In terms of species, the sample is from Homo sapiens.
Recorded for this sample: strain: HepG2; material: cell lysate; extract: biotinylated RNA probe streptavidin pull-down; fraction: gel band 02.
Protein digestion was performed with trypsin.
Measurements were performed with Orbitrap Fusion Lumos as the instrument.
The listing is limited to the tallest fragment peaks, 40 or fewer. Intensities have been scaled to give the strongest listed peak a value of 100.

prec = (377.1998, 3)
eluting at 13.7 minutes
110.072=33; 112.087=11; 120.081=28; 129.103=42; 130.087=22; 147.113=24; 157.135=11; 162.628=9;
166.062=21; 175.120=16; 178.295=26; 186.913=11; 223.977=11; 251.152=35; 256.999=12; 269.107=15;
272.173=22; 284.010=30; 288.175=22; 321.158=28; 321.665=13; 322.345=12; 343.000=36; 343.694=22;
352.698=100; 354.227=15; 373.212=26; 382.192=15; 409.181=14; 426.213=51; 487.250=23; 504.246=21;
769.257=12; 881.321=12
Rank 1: RPGDERFPR (firm)
Formula: C48H76N18O14
Calculated mass: 1128.5788 Da
Precursor error: -1.1 ppm
Intensity explained: 37%
Protein match: pre-mRNA 3' end processing protein WDR33 (WDR33, Q9C0J8)
Location: 1081-1089
Order not fixed by the main ion series: P2-D4, R6-F7
Fragment annotation:
| m/z | ion |
|---|---|
| 112.087 | imm(R-NH3) |
| 120.081 | imm(F) |
| 175.120 | y1 |
| 272.173 | y2 |
| 288.175 | y4++ |
| 343.694 | y5-H2O++ |
| 352.698 | y5++ |
| 426.213 | b4 |
| 487.250 | y8++ |